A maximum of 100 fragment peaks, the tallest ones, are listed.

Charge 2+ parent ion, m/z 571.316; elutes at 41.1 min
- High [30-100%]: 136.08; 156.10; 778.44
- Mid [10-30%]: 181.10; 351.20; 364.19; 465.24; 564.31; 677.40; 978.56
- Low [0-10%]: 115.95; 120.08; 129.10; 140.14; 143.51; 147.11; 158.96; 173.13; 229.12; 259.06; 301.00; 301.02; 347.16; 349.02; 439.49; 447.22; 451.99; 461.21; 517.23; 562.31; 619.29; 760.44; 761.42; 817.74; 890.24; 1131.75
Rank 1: YK[+72.0211]TLVNGFK
Estimated probability: 0.90
PTMs: lactylation on K2; Chemical formula: C54H84N12O15; Monoisotopic mass: 1140.6179 Da; Bonds covered: 5 of 8; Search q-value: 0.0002; Protein: Phosphate carrier protein, mitochondrial (LOC113204863, A0A6J1S5R2); Protein positions: 87-95; Observed mass: 1140.617 Da; Order not fixed by the main ion series: T3-L4, V5-N6, G7-F8
Peak labels:
ion	m/z
y7	778.44
immonium Y	136.08
b2	364.19
y8	978.56
y5	564.31
y3	351.20
precursor-H2O++	562.31
immonium F	120.08
y1-H2O	129.10
y1	147.11
b2-NH3	347.16
b3-H2O	447.22
y7-NH3	761.42
y7-H2O	760.44

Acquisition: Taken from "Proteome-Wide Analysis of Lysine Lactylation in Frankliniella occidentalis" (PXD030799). Species of origin: Frankliniella sp. BIOUG14947-G11. Sample details: material: whole insect; extract: anti-lactyllysine immunoaffinity enrichment. For digestion, trypsin was used. Note that the data were acquired on Q Exactive HF with HCD fragmentation.